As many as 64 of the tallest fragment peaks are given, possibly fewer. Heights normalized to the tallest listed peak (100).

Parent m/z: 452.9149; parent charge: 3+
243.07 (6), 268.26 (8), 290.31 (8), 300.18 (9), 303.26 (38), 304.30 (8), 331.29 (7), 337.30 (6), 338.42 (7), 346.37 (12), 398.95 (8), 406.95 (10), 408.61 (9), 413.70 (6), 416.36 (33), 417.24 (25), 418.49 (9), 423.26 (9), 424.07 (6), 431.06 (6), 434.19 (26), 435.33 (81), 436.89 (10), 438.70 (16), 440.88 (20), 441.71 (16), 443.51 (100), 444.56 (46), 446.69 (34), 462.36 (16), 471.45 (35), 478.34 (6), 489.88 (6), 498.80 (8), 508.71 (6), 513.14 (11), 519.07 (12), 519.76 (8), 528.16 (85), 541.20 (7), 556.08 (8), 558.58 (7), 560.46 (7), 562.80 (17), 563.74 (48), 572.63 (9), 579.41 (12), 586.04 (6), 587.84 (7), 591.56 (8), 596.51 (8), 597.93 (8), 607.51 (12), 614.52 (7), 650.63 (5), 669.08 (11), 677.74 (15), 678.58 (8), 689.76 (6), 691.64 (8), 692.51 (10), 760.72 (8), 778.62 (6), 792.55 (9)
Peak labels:
303.26	y3
416.36	y4
579.41	y5
691.64	b6
346.37	b6(2+)
778.62	b7
471.45	b8(2+)
528.16	b9(2+)
563.74	b10(2+)
462.36	b8-H2O(2+)
519.07	b9-H2O(2+)
Proposed peptide: THLPIESYLAGR [very high]
Modified residues: none
Calculated mass: 1355.7197 Da
Bonds covered: 5 of 11
Measured neutral mass: 1355.723 Da

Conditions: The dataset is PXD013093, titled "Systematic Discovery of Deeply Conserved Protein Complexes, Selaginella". The origin of the sample is Selaginella moellendorffii. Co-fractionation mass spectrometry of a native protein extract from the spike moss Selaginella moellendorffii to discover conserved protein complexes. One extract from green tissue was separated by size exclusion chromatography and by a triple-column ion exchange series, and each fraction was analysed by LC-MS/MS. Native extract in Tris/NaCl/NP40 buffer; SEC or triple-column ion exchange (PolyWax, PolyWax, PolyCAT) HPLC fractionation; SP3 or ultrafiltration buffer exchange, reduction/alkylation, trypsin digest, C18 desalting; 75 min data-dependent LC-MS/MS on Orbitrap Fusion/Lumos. Conditions of this sample: run type: fraction series; material: green tissue; extract: native protein extract, size exclusion chromatography; fraction: SEC fraction 03. Proteolytic enzyme: trypsin. Instrument used: Orbitrap Fusion Lumos. The fragment scans are low resolution (about ±0.5 m/z).